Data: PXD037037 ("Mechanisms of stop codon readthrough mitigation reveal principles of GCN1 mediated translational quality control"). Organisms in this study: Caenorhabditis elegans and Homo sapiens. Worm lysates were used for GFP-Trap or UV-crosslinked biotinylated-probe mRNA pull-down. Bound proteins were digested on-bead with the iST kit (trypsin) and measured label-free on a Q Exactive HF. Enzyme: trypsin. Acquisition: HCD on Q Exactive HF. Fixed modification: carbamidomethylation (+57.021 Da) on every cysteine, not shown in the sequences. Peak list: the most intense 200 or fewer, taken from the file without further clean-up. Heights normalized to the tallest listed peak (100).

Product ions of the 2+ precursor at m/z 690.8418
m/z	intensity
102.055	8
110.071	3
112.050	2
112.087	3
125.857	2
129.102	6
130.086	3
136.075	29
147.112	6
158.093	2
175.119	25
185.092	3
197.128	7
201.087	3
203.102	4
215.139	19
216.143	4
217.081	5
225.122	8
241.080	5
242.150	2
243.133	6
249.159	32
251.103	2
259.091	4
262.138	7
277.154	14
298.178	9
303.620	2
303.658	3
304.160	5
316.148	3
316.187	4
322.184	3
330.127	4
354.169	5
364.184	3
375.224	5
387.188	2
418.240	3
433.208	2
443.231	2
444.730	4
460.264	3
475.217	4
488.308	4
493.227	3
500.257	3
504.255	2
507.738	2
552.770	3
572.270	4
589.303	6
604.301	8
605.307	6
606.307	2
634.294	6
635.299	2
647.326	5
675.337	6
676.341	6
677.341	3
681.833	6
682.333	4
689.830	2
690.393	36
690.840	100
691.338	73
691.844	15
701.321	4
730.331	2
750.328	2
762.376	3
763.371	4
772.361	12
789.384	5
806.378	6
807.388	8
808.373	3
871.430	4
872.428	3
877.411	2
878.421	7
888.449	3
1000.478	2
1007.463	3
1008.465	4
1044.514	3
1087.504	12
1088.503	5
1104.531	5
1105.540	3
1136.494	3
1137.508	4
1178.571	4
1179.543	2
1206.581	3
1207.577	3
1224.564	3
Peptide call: LYSEVAEERER
Match confidence: secure, 99%
Also possible: n/a
Calculated monoisotopic mass: 1379.6681 Da; Error: +0.7 ppm; Explained intensity: 63%; Protein match: Centrosomal protein of 131 kDa (CEP131, Q9UPN4); Location: 796-806; Species: Homo sapiens; Order not shown by the fragments: A6-E7
Peak assignments: E immonium at 102.055 | R-17 immonium at 112.087 | Y immonium at 136.075 | y(1)-17 at 158.093 | y(1) at 175.119 | int(AE) at 201.087 | int(SE) at 217.081 | int(EE-18) at 241.080 | a(2) at 249.159 | int(YS) at 251.103 | int(EE) at 259.091 | b(2) at 277.154 | y(2) at 304.160 | int(SEV) at 316.148 | int(AEE) at 330.127 | b(3) at 364.184 | int(SEVA) at 387.188 | y(3)-17 at 443.231 | y(7)^2 at 444.730 | y(3) at 460.264 | b(4)-18 at 475.217 | b(4) at 493.227 | y(9)^2 at 552.770 | y(4)-17 at 572.270 | y(4) at 589.303 | y(10)^2 at 634.294 | p-18^2 at 681.833 | p-18^2 isotope at 682.333 | p^2 at 690.840 | p^2 isotope at 691.338 | p^2 2nd isotope at 691.844 | y(5)-17 at 701.321 | y(6)-17 at 772.361 | y(6) at 789.384 | y(7)-17 at 871.430 | y(7)-17 isotope at 872.428 | y(7) at 888.449 | y(8)-17 at 1000.478 | y(9)-17 at 1087.504 | y(9)-17 isotope at 1088.503 | y(9) at 1104.531 | y(9) isotope at 1105.540 | a(10) at 1178.571 | b(10) at 1206.581 | b(10) isotope at 1207.577
Looks chimeric with: ELEEAMAGERDK, charge 2, m/z 689.32; its peaks: y(1) at 147.112 | b(2) at 243.133 | y(2) at 262.138 | y(3) at 418.240 | y(5) at 604.301 | y(6) at 675.337 | y(7) at 806.378